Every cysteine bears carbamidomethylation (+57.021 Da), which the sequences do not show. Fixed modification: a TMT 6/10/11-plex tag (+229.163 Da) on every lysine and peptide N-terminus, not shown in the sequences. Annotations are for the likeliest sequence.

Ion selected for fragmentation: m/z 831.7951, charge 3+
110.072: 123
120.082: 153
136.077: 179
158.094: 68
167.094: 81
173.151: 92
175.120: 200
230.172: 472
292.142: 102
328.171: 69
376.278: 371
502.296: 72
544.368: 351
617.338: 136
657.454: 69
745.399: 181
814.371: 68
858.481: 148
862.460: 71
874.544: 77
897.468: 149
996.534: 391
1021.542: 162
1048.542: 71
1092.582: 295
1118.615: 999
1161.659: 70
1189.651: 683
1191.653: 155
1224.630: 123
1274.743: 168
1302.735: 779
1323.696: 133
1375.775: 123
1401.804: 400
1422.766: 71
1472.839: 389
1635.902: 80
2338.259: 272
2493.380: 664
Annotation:
y(1) +R: 175.120
y(6): 617.338
y(7) +Q: 745.399
y(8) +L: 858.481
y(9) +Y: 1021.542
y(10) +A: 1092.582
y(11) +V: 1191.653
y(13) +AL: 1375.775
b(4): 874.544
b(5)^2 +E: 502.296
b(6) +D: 1118.615
b(7) +A: 1189.651
b(8) +L: 1302.735
b(9) +V: 1401.804
b(10) +A: 1472.839
b(11) +Y: 1635.902
y(1)-NH3: 158.094
a(7): 1161.659
a(8): 1274.743
precursor: 2493.380
Imm-Y: 136.077
whole tag: 230.172
Peptide call: GKTEEDALVAYLQGLGTNR
Chance of being right: 0.99
Modifications: only the fixed ones
Elemental formula: C103[13C]8H183N27[15N]2O35
Explained intensity: 70%
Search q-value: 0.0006
Taxon: Cupriavidus necator

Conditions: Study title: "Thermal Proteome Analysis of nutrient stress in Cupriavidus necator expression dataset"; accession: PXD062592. Sampled organism(s): Cupriavidus necator H16. Sample details: strain: H16; material: cells. Proteolysis: trypsin. These spectra were measured on Q Exactive. Charge deconvolution was applied to those fragments whose charge was readable.